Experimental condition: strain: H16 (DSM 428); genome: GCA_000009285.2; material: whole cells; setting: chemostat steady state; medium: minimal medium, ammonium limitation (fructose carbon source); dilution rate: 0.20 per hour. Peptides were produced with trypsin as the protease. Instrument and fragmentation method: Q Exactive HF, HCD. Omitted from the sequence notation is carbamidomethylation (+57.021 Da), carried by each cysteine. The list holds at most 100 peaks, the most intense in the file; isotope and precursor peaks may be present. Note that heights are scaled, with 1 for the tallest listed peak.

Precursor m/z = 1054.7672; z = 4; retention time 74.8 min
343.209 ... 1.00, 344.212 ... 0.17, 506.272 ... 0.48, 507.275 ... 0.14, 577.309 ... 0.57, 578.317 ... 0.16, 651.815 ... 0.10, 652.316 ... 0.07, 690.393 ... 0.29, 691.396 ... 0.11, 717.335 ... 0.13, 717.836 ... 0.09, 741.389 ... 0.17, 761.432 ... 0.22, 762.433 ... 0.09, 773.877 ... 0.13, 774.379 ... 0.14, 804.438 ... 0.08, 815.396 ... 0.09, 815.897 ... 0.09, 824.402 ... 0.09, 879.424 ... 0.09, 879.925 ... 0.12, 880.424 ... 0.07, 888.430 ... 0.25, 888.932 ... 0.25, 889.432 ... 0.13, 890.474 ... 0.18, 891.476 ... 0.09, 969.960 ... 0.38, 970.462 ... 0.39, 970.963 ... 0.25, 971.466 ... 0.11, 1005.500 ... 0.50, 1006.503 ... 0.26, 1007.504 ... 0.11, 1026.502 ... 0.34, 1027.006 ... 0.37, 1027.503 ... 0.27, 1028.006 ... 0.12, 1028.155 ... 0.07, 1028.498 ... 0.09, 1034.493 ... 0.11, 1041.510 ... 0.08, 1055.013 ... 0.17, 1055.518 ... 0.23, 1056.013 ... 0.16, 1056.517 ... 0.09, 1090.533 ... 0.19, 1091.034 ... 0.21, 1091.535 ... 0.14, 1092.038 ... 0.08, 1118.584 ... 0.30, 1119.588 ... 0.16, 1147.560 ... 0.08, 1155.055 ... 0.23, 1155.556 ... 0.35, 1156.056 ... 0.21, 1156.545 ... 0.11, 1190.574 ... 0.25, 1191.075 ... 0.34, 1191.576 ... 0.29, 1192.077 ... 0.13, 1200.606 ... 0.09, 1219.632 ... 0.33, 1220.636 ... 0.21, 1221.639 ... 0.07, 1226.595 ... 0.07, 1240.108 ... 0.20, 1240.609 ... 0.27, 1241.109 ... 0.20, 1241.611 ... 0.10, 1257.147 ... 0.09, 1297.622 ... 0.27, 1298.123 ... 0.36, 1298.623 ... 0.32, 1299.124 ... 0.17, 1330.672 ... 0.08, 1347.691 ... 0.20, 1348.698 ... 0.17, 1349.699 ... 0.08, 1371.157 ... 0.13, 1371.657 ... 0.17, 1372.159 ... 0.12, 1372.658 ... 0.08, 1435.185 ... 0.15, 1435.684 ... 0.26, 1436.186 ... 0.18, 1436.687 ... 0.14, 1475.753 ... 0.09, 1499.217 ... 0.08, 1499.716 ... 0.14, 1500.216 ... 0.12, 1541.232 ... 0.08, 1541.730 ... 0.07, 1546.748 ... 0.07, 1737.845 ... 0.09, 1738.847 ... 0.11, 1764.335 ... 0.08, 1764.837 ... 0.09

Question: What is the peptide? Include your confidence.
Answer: LRENLDYHNFMLTQYLGAEAVDFQQTLDEALAYAPR
Estimated confidence: very high, 99%
Other candidates: none

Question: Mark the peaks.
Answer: y(3) at 343.209 | y(4) at 506.272 | y(5) at 577.309 | y(6) at 690.393 | y(7) at 761.432 | y(8) at 890.474 | y(9) at 1005.500 | y(10) at 1118.584 | y(11) at 1219.632 | y(12) at 1347.691 | y(13) at 1475.753 | y(15) at 1737.845 | b(6) at 741.389 | b(8) at 1041.510 | b(10)++ at 651.815 | b(11)++ at 717.335 | b(12) at 1546.748 | b(12)++ at 773.877 | b(13)++ at 824.402 | b(14)++ at 888.430 | b(15)++ at 969.960 | b(16)++ at 1026.502 | b(18)++ at 1090.533 | b(19)++ at 1155.055 | b(20)++ at 1190.574 | b(21)++ at 1240.108 | b(22)++ at 1297.622 | b(23)++ at 1371.157 | b(24)++ at 1435.185 | b(25)++ at 1499.217 | y(12)-NH3 at 1330.672 | b(13)-H2O++ at 815.396 | b(14)-H2O++ at 879.424 | b(14)-NH3++ at 879.925 | y(3) isotope at 344.212 | y(4) isotope at 507.275 | y(5) isotope at 578.317 | b(10)++ isotope at 652.316 | y(6) isotope at 691.396 | b(11)++ isotope at 717.836 | y(7) isotope at 762.433 | b(12)++ isotope at 774.379 | b(13)-H2O++ isotope at 815.897 | b(14)-NH3++ isotope at 880.424 | b(14)++ isotope at 888.932 | b(14)++ 2nd isotope at 889.432 | y(8) isotope at 891.476 | b(15)++ isotope at 970.462 | b(15)++ 2nd isotope at 970.963 | b(15)++ 3rd isotope at 971.466 | y(9) isotope at 1006.503 | y(9) 2nd isotope at 1007.504 | b(16)++ isotope at 1027.006 | b(16)++ 2nd isotope at 1027.503 | b(16)++ 3rd isotope at 1028.006 | b(18)++ isotope at 1091.034 | b(18)++ 2nd isotope at 1091.535 | b(18)++ 3rd isotope at 1092.038 | y(10) isotope at 1119.588 | b(19)++ isotope at 1155.556 | b(19)++ 2nd isotope at 1156.056 | b(20)++ isotope at 1191.075 | b(20)++ 2nd isotope at 1191.576 | b(20)++ 3rd isotope at 1192.077 | y(11) isotope at 1220.636 | y(11) 2nd isotope at 1221.639 | b(21)++ isotope at 1240.609 | b(21)++ 2nd isotope at 1241.109 | b(21)++ 3rd isotope at 1241.611 | b(22)++ isotope at 1298.123 | b(22)++ 2nd isotope at 1298.623 | b(22)++ 3rd isotope at 1299.124 | y(12) isotope at 1348.698 | y(12) 2nd isotope at 1349.699 | b(23)++ isotope at 1371.657 | b(23)++ 2nd isotope at 1372.159 | b(23)++ 3rd isotope at 1372.658 | b(24)++ isotope at 1435.684 | b(24)++ 2nd isotope at 1436.186 | b(24)++ 3rd isotope at 1436.687 | b(25)++ isotope at 1499.716 | b(25)++ 2nd isotope at 1500.216 | y(15) isotope at 1738.847

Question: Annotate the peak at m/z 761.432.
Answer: The signal at m/z 761.432 corresponds to y(7), namely the last 7 residues (ALAYAPR), charge 1+.

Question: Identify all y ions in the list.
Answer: y3, y4, y5, y6, y7, y8, y9, y10, y11, y12, y13 and y15.

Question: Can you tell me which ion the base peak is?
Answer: At m/z 343.209: y(3), corresponding to the last 3 residues (APR), charge 1+.